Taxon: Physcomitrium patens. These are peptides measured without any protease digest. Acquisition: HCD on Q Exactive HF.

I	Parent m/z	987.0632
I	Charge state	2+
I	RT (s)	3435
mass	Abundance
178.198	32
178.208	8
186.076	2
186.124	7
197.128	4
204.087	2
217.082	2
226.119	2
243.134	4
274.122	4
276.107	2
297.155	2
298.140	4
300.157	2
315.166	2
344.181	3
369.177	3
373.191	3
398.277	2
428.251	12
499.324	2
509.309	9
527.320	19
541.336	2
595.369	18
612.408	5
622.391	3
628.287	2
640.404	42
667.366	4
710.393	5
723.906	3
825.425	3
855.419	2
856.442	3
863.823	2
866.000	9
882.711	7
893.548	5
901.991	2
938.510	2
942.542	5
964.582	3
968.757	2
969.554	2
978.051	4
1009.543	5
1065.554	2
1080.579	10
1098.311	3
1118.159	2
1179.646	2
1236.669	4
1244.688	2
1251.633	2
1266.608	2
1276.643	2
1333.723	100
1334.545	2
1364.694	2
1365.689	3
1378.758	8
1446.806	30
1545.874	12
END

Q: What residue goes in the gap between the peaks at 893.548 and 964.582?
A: gap=71.034; residue=alanine (A); residue mass=71.037

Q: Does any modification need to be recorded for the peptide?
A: The answer is no.

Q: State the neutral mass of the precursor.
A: Applying (m/z − 1.00728) × 2 yields 1972.112 Da.

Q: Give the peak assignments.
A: 186.124 = int. GK, 243.134 = b2, 297.155 = int. EGK-H2O, 300.157 = b3, 315.166 = int. EGK, 398.277 = int. GKVL, 428.251 = b4, 499.324 = a5, 509.309 = b5-H2O, 527.320 = b5, 595.369 = y5, 612.408 = a6, 622.391 = b6-H2O, 640.404 = b6, 667.366 = y13++, 710.393 = y6, 723.906 = y14++, 825.425 = y7, 866.000 = y17++, 893.548 = b9, 938.510 = y8, 942.542 = b18++, 964.582 = b10, 978.051 = precursor-H2O++, 1009.543 = y9, 1080.579 = y10, 1179.646 = y11, 1236.669 = y12, 1333.723 = y13, 1378.758 = b14, 1446.806 = y14, 1545.874 = y15

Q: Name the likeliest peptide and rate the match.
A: LEGKVLPGVAALDDVRIHA
Estimated confidence: 0.99
Next best: none

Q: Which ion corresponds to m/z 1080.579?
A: m/z 1080.579 is identified as y10, representing the last 10 residues (AALDDVRIHA), charge 1+.

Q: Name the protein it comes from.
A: Phosphoglycerate kinase (LOC112290663, A0A7I4AIP7), residues 579 to 597; it is shared, with other genes numbering 1.

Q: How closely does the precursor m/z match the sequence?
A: Expected m/z 987.0626; deviation +0.7 ppm.

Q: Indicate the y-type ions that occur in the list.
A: y5, y6, y7, y8, y9, y10, y11, y12, y13, y14, y15 and y17.